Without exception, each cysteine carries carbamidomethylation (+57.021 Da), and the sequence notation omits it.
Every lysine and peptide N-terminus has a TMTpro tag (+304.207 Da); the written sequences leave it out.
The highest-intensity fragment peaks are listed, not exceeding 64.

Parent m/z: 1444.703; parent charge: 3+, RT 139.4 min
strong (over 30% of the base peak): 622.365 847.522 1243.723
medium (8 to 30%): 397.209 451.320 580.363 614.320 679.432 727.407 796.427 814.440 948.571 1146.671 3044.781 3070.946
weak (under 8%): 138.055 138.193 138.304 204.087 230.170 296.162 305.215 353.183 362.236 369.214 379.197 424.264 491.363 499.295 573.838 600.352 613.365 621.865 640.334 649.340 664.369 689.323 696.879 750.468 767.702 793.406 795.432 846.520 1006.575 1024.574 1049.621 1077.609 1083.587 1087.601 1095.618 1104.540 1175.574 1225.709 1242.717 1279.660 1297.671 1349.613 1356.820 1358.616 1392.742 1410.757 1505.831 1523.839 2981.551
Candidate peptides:
1. GHDLSPLASDILTNTSGS(+79.97)MDEGDDYLPPTTPAVEK (long shot)
2. GHDLSPLASDILTNTS(+79.97)GSMDEGDDYLPPTTPAVEK (long shot)
3. GHDLSPLASDILT(+79.97)NTSGSMDEGDDYLPPTTPAVEK (long shot)
4. GHDLS(+79.97)PLASDILTNTSGSMDEGDDYLPPTTPAVEK (long shot)
The peaks do not settle the modification site.
From protein: Microtubule-associated protein 2 (Map2, P20357) | Residues: 722-756
Labelled peaks (first sequence): 451.320 [y(1)] | 580.363 [y(2)] | 679.432 [y(3)] | 750.468 [y(4)] | 847.522 [y(5)] | 424.264 [y(5)++] | 948.571 [y(6)] | 1049.621 [y(7)] | 1146.671 [y(8)] | 573.838 [y(8)++] | 1243.723 [y(9)] | 622.365 [y(9)++] | 362.236 [b(1)] | 499.295 [b(2)] | 614.320 [b(3)] | 727.407 [b(4)] | 814.440 [b(5)] | 1024.574 [b(7)] | 1095.618 [b(8)] | 1297.671 [b(10)] | 649.340 [b(10)++] | 1410.757 [b(11)] | 1523.839 [b(12)] | 1225.709 [y(9)-H2O] | 613.365 [y(9)-H2O++] | 796.427 [b(5)-H2O] | 1077.609 [b(8)-H2O] | 1279.660 [b(10)-H2O] | 640.334 [b(10)-H2O++] | 1392.742 [b(11)-H2O] | 696.879 [b(11)-H2O++] | 1505.831 [b(12)-H2O] | 296.162 [PPT internal] | 369.214 [SPLA internal] | 397.209 [PPTT internal] | 305.215 [intact tag]

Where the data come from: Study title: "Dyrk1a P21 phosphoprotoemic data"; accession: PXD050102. Sample: Mus musculus. Sample conditions: material: whole brain; time: postnatal day 21; extract: phosphopeptide immunoaffinity enrichment. Digestion: trypsin. Mass spectrometer Orbitrap Fusion, fragmentation HCD.